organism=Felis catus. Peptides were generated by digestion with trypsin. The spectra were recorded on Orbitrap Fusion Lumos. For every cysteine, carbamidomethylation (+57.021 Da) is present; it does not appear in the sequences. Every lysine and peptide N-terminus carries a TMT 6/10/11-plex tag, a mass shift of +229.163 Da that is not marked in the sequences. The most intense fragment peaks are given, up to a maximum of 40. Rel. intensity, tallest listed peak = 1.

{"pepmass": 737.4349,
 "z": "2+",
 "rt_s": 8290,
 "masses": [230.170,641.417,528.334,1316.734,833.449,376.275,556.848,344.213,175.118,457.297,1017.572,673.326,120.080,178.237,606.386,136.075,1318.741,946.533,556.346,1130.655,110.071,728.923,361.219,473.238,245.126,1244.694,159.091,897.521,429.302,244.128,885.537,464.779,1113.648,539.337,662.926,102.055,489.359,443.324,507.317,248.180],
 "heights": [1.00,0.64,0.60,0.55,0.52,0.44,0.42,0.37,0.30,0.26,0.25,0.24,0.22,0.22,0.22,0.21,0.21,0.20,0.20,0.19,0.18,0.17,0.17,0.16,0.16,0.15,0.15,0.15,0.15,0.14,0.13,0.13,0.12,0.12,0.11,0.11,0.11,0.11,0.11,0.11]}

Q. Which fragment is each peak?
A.
- 175.118: y1
- 361.219: y3
- 833.449: y7
- 946.533: y8
- 1017.572: y9
- 1130.655: y10
- 344.213: b1
- 457.297: b2
- 528.334: b3
- 641.417: b4
- 885.537: b6
- 1113.648: b8
- 245.126: y2-NH3
- 473.238: y4-NH3
- 429.302: a2
- 728.923: prec-NH3^2
- 102.055: immonium E
- 120.080: immonium F
- 230.170: whole tag

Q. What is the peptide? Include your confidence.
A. NLALPFVEVSR
How sure: 99%

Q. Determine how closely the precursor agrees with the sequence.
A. Against the calculated m/z of 737.4350, the error is -0.1 ppm.

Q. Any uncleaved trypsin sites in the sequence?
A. None present.